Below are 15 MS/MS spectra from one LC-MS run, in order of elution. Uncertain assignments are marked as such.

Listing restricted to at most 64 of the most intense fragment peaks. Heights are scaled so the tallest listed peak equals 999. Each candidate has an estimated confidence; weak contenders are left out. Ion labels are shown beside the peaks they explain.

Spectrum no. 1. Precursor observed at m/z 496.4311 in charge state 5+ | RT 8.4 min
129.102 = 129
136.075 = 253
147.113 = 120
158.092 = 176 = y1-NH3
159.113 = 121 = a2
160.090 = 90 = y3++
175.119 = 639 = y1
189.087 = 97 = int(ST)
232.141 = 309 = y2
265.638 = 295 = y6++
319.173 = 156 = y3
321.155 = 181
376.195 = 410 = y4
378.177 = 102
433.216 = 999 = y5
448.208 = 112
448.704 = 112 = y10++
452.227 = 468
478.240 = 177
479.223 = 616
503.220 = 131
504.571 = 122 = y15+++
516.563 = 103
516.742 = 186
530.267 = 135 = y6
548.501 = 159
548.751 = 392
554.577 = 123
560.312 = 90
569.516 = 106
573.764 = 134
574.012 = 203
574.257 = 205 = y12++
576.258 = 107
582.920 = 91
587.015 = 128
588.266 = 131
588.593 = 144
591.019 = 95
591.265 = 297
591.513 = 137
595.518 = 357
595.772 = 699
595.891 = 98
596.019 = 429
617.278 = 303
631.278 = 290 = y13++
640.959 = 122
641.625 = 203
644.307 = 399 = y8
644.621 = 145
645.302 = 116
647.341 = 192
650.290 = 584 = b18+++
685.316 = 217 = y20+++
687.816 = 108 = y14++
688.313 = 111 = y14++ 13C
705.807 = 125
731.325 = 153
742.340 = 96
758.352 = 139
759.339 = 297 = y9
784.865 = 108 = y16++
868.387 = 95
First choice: VSTHDQELGHLNNHHN(deam)GGPGGSGR (confidence 55%); VSTHDQELGHLN(deam)NHHNGGPGGSGR (confidence 25%); VSTHDQELGHLNN(deam)HHNGGPGGSGR (confidence 20%)

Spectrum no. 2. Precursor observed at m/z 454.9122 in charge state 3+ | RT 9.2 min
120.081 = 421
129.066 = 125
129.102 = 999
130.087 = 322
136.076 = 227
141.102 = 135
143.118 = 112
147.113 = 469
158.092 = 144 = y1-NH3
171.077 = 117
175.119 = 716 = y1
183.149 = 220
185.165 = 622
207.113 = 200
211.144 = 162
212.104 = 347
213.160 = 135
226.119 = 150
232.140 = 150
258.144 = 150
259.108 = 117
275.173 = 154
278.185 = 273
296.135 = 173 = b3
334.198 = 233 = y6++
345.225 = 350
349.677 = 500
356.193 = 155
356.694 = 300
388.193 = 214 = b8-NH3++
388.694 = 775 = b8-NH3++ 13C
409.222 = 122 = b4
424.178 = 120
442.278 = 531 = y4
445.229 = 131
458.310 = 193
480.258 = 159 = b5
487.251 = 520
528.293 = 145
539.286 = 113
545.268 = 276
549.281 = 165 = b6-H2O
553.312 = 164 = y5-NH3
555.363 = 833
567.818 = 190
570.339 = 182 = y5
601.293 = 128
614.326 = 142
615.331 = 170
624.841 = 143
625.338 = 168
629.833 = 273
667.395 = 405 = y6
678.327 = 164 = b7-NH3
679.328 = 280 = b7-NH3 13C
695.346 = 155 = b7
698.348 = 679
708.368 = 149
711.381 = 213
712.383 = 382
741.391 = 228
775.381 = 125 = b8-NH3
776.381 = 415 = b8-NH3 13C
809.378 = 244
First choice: TGHLASQPQGPLR picked at isotope +1 (confidence 85%)
Elemental formula: C58H96N20O18
Calculated mass: 1360.7211 Da

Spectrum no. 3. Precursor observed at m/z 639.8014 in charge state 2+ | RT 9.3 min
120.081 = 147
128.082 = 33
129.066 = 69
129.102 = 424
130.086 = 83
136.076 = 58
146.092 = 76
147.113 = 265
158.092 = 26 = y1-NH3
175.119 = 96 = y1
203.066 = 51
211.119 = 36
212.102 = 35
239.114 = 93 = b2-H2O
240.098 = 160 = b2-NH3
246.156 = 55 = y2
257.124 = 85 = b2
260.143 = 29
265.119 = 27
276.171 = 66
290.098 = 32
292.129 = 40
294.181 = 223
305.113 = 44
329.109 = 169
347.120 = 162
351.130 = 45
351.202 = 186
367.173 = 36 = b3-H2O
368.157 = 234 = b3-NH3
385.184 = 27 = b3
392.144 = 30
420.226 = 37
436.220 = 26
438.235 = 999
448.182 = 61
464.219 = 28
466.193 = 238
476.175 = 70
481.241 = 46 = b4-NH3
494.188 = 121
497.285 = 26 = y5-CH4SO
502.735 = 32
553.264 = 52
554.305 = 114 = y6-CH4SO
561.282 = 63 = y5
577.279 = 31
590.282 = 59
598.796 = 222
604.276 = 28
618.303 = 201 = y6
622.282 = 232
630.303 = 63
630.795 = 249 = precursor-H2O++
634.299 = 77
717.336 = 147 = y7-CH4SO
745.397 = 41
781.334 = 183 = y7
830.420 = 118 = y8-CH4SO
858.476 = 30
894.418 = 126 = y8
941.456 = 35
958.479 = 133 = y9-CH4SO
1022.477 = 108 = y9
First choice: QQQLM(diox)GPAM(ox)AR (confidence 75%); QQQLM(diox)GP(ox)AMAR (confidence 10%)

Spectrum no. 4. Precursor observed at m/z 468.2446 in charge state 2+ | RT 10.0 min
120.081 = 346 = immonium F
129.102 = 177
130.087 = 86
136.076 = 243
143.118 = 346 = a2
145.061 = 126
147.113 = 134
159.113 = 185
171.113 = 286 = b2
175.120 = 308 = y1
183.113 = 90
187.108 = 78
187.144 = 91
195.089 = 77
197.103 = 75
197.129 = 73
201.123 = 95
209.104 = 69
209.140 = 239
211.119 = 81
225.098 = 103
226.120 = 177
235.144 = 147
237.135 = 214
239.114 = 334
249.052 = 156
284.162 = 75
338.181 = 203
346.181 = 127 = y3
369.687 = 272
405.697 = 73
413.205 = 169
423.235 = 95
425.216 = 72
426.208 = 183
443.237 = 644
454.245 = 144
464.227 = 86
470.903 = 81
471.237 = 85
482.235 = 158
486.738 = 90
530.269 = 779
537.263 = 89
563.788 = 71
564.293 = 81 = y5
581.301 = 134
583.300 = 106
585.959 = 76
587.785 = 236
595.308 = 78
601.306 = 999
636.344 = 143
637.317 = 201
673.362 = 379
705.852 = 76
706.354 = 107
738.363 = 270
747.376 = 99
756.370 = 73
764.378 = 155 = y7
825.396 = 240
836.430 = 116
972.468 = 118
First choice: AVEAAFNGR picked at isotope +1 (confidence 40%)

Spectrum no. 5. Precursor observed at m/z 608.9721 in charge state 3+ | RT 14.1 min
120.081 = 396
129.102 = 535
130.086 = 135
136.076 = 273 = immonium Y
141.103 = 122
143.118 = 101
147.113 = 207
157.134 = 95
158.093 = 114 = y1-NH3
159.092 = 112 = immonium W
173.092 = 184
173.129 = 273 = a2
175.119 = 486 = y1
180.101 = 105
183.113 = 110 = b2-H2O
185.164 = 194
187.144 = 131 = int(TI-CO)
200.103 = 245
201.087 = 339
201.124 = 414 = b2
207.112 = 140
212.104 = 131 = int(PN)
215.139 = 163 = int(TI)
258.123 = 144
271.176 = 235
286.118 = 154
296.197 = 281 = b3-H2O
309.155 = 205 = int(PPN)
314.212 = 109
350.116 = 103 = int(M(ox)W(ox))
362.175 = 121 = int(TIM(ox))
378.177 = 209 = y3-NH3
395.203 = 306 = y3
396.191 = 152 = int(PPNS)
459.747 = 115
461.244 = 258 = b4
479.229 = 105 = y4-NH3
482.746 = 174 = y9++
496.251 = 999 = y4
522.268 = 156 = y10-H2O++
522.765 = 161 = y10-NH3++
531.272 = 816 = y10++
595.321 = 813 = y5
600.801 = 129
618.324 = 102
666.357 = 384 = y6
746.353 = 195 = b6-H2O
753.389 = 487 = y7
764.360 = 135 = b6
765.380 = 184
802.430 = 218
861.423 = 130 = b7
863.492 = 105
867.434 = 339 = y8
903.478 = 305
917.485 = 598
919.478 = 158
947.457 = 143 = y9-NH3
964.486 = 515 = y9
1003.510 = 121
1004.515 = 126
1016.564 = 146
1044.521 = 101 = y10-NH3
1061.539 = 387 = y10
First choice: VTIM(ox)W(ox)TPPNSAVTGYR (confidence 75%)

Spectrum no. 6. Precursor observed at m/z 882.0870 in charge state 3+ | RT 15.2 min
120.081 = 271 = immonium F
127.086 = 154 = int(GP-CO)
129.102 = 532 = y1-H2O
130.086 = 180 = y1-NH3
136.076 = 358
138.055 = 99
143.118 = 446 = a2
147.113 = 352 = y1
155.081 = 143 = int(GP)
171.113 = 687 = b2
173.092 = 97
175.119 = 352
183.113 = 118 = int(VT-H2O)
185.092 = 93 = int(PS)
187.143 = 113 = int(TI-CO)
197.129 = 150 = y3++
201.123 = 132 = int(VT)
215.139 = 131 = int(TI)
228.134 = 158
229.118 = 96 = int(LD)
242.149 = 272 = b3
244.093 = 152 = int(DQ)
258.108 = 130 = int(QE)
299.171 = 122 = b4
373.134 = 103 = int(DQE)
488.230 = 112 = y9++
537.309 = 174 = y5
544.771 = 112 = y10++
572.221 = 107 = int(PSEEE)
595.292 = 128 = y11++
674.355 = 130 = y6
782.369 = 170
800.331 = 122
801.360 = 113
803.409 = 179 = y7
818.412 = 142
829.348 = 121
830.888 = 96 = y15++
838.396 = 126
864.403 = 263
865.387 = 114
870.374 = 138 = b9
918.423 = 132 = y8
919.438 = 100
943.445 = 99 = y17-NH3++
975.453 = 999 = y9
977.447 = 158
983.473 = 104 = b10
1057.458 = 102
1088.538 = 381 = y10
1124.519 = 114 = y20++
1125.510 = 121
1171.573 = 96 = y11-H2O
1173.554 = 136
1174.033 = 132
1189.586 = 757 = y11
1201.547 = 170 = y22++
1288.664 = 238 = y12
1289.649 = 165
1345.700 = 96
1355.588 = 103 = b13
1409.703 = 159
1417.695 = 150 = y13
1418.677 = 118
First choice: VAAGPSEEELDQEVTIGDEHGSFVK picked at isotope +1 (confidence 99%)
Elemental formula: C113H175N29O44
Calculated mass: 2642.2348 Da

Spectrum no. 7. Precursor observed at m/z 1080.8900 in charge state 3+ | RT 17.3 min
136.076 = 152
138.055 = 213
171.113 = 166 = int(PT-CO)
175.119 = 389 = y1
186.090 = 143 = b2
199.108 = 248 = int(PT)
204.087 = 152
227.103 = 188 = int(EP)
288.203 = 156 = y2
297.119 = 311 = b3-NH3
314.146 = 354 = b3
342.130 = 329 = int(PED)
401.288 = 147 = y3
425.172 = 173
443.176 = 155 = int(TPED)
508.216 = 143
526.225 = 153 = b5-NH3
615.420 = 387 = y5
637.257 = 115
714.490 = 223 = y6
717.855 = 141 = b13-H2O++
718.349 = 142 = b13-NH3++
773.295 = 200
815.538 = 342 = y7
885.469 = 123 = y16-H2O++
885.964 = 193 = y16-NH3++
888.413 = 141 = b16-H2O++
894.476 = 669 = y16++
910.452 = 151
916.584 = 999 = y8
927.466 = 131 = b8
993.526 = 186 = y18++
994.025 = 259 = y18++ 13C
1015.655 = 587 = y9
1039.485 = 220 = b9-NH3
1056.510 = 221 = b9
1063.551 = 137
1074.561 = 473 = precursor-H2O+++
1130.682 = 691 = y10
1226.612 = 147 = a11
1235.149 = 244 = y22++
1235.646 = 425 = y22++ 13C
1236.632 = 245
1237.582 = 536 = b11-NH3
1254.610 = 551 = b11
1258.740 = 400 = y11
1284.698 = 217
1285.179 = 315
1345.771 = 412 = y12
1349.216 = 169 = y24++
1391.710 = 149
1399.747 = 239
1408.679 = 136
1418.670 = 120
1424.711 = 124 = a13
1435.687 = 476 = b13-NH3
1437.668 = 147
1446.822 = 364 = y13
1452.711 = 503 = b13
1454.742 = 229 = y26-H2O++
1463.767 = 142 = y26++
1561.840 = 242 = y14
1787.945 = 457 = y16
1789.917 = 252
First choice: QGQQTEVREPTPTPEDTSQDVTTVTLLLR picked at isotope +1 (confidence 99%)
Elemental formula: C136H227N39O52
Calculated mass: 3238.6317 Da

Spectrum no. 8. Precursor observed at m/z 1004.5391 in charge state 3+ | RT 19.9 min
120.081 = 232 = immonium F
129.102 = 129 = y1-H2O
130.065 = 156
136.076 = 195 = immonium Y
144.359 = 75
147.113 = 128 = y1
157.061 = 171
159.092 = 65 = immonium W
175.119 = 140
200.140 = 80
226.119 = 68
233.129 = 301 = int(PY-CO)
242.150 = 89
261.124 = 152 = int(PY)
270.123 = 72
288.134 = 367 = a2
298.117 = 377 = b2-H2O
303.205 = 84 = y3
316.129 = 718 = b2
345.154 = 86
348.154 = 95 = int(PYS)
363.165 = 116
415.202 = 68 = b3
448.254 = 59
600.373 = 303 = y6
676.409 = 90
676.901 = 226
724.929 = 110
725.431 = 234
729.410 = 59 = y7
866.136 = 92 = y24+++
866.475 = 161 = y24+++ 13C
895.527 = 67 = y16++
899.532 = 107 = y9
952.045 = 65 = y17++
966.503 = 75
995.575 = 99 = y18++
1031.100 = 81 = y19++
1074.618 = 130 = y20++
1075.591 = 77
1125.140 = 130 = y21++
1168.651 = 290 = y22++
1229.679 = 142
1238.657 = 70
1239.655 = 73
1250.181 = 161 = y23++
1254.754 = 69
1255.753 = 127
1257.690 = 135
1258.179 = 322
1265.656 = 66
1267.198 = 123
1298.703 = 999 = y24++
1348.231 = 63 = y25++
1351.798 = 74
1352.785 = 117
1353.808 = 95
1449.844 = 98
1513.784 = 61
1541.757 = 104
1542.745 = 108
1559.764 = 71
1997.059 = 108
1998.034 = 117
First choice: EWVPYSTSASLYIRPTFIGIEPSLGVK picked at isotope +1 (confidence 99%)
Elemental formula: C142H216N32O40
Calculated mass: 3009.5852 Da

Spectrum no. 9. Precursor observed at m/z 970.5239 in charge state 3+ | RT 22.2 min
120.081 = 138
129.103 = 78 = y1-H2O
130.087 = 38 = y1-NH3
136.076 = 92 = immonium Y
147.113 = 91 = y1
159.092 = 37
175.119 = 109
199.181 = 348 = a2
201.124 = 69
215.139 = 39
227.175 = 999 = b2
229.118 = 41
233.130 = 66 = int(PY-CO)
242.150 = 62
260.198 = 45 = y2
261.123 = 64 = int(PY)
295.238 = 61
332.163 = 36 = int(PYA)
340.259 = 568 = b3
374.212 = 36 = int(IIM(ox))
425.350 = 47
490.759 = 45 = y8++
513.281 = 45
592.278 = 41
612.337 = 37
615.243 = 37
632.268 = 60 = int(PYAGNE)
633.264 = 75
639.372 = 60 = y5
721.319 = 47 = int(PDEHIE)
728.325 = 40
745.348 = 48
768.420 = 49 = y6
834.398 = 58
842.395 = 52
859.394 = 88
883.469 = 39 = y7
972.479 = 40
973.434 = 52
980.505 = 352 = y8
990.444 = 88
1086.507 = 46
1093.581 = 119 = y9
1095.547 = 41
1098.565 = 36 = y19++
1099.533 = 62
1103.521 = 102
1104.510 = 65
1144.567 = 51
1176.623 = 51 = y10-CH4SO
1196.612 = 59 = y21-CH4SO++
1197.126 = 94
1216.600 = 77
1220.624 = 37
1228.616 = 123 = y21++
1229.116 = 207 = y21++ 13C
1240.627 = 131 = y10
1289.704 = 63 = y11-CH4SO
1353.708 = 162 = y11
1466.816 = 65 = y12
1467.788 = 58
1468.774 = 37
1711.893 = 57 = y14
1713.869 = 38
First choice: ILLLPYAGNELNMIIM(ox)LPDEHIELK picked at isotope +1 (confidence 90%)
Elemental formula: C133H218N30O38S2
Calculated mass: 2907.5490 Da

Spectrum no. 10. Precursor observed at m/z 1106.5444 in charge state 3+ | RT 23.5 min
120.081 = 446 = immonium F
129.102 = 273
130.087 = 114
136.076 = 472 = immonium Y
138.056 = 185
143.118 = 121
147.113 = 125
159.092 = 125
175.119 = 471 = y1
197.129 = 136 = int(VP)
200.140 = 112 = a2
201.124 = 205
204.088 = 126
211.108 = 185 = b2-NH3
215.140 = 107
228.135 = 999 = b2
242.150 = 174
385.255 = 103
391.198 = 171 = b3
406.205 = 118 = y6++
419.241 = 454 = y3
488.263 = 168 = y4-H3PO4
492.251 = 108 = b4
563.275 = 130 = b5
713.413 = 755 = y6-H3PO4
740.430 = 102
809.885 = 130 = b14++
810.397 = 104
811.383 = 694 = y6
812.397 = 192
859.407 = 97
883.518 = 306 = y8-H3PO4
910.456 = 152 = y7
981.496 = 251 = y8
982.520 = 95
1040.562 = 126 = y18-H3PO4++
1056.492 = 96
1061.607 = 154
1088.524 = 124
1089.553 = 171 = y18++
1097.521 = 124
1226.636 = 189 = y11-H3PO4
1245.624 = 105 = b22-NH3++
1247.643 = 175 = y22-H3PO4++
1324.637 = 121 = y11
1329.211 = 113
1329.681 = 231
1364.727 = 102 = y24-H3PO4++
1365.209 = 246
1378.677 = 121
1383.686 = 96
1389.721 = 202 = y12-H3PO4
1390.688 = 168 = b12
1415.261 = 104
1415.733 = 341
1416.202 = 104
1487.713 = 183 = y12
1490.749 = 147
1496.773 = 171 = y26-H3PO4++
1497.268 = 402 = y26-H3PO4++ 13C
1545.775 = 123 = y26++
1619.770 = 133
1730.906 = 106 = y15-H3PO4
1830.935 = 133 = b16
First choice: VQYTAYEEGVHLVEVLYDEVAVPKS(ph)PFR (confidence 99%)
Elemental formula: C150H226N35O48P
Calculated mass: 3316.6057 Da
Precursor mass error: +1.7 ppm

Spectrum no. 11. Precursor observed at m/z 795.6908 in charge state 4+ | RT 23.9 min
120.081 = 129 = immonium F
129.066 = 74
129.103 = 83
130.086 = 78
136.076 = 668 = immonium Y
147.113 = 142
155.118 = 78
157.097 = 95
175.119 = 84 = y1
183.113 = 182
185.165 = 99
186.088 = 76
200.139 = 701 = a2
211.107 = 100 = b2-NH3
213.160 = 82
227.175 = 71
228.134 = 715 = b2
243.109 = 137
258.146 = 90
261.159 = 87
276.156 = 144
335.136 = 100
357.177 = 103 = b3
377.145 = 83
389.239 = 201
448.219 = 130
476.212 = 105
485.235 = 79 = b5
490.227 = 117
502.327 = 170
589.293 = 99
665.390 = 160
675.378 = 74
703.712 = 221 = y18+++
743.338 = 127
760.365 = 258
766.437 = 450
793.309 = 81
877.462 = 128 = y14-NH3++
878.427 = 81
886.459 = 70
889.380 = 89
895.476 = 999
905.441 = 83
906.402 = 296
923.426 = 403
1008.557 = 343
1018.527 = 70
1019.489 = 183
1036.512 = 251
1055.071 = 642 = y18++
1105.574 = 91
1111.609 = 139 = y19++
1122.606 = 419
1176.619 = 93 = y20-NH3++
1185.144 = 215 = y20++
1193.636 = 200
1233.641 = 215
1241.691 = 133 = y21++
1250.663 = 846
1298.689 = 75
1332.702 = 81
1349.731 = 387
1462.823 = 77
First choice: NIEGAVLIFLPGLAHIQQLYDLLSNDRR picked at isotope +1 (confidence 90%)
Elemental formula: C144H232N40O41
Calculated mass: 3177.7299 Da

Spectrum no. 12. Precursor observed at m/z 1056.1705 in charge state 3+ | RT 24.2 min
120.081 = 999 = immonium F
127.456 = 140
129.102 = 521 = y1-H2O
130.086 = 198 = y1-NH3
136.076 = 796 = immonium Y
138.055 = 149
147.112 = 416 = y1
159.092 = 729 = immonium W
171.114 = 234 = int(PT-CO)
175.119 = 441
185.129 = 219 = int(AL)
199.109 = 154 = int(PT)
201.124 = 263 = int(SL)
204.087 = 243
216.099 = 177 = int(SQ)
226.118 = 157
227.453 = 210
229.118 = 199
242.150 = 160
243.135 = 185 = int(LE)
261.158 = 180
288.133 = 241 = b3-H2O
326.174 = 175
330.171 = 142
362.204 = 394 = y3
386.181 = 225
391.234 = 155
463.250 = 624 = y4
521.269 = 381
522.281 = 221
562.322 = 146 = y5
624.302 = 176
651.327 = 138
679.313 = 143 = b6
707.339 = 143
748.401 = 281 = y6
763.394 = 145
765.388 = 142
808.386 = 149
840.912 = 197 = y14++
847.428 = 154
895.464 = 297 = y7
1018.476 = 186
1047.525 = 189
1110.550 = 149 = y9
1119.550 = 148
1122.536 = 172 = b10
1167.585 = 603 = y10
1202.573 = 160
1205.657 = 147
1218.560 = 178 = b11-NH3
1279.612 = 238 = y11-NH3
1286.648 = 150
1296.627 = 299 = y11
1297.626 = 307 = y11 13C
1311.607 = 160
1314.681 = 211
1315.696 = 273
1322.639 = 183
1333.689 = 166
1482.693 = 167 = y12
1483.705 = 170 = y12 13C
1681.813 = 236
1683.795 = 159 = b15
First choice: FSALEMLENSLYSPTWEGSQFWVTSQK picked at isotope +1 (confidence 90%); FSALEMLEN(deam)SLYSPTWEGSQFWVTSQK (confidence 5%)
Elemental formula: C145H209N33O45S
Calculated mass: 3164.4801 Da

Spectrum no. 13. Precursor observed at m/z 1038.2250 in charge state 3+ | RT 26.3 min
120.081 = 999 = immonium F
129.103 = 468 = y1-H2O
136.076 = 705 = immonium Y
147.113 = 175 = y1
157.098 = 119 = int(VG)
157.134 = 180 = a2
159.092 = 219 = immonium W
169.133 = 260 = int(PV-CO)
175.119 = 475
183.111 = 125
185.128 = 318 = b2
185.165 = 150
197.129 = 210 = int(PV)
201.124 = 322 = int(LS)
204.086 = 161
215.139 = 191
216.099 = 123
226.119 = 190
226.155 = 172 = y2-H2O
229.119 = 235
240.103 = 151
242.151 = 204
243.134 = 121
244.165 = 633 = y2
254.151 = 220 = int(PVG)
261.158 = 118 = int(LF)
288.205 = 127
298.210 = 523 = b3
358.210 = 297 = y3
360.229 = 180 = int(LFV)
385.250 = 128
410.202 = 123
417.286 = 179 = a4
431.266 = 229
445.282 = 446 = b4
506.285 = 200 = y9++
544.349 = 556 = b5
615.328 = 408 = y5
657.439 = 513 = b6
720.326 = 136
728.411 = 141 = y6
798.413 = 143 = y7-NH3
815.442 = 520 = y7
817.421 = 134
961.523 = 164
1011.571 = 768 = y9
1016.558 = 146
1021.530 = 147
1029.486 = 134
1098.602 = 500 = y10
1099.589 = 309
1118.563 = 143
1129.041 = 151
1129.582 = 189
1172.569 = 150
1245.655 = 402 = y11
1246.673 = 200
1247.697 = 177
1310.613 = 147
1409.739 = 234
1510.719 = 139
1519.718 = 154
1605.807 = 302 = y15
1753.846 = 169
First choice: ALLFVILSPVGSYFSN(deam)GTFSPVSLWANPK (confidence 50%); ALLFVILSPVGSYFSNGTFSPVSLWANPK picked at isotope +1 (confidence 40%)

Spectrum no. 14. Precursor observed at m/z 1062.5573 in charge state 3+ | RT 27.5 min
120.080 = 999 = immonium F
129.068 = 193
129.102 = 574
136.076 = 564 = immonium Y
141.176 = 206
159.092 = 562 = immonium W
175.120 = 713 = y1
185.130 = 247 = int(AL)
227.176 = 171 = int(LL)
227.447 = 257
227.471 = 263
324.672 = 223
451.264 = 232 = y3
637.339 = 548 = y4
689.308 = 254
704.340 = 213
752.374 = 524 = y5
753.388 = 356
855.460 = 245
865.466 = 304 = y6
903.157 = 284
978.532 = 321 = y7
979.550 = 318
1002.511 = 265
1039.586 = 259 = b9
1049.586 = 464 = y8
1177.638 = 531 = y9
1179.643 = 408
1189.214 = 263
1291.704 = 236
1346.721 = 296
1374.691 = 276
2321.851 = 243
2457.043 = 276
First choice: QNKLEEALLFSGQFTDALQALIDWLYR picked at isotope +3 (confidence 85%)
Elemental formula: C147H224N36O43
Calculated mass: 3181.6448 Da

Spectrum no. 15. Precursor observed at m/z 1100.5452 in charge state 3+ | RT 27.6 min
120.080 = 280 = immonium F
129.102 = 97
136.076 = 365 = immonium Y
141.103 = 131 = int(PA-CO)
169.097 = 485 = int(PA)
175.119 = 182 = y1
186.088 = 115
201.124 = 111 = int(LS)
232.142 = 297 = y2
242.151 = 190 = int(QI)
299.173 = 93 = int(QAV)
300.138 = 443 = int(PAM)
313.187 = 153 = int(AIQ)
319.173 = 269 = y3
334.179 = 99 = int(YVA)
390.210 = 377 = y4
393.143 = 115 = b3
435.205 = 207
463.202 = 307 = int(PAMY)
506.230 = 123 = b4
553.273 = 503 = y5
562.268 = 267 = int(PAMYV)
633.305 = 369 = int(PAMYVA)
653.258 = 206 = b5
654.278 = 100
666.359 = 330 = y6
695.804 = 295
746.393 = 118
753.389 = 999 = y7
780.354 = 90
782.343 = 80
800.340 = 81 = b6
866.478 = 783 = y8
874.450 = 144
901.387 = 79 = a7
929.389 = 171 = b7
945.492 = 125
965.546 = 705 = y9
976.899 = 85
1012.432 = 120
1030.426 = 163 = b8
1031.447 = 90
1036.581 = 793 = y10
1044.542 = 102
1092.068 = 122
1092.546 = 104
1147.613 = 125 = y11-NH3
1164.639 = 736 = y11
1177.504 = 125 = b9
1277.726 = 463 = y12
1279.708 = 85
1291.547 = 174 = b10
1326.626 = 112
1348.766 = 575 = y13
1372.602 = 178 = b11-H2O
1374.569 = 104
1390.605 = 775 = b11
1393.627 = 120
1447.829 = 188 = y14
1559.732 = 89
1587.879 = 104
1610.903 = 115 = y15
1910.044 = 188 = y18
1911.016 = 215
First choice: M(diox)TQIM(ox)FETFNVPAMYVAIQAVLSLYASGR (confidence 90%)
Elemental formula: C148H231N35O44S3
Calculated mass: 3298.6076 Da
Precursor mass error: +1.9 ppm

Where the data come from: Single run from the rat cardiomyoblast cell line H9c2, labelled GA. Recorded for this sample: strain: H9c2. Enzymatic digestion was performed using trypsin. Fragmentation technique: HCD.